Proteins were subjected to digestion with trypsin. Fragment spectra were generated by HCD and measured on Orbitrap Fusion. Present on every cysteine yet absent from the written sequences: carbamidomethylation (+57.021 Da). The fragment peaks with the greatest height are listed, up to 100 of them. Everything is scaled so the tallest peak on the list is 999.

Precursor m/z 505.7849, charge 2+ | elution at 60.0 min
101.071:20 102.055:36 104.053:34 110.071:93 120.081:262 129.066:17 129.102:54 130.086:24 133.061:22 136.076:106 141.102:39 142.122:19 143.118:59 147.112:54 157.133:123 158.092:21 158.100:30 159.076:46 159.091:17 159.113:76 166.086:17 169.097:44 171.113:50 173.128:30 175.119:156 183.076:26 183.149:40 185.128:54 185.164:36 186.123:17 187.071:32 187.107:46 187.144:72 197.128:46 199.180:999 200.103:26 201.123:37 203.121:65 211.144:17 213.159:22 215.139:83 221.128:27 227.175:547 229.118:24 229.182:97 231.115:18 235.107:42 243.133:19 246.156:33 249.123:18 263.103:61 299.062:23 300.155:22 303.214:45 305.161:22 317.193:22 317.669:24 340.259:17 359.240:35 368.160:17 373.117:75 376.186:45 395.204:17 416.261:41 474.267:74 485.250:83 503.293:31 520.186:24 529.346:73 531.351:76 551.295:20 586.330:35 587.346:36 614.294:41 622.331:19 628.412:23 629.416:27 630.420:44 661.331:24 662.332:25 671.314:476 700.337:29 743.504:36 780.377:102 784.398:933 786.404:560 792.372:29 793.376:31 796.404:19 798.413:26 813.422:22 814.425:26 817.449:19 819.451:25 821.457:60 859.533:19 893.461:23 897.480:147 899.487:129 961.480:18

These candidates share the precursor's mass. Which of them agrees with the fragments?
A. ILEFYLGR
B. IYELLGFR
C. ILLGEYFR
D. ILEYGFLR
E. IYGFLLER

C

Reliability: 99%
Peaks accounted for:
  199.180 a2
  784.398 y6
  227.175 b2
  671.314 y5
  120.081 immonium F
  175.119 y1
  897.480 y7
  136.076 immonium Y
  485.250 y3
  143.118 internal LG-CO
  171.113 internal LG
  159.076 internal GE-CO
  614.294 y4
  102.055 immonium E
  187.071 internal GE
  305.161 y2-NH3
  300.155 internal LGE
  158.092 y1-NH3
  340.259 b3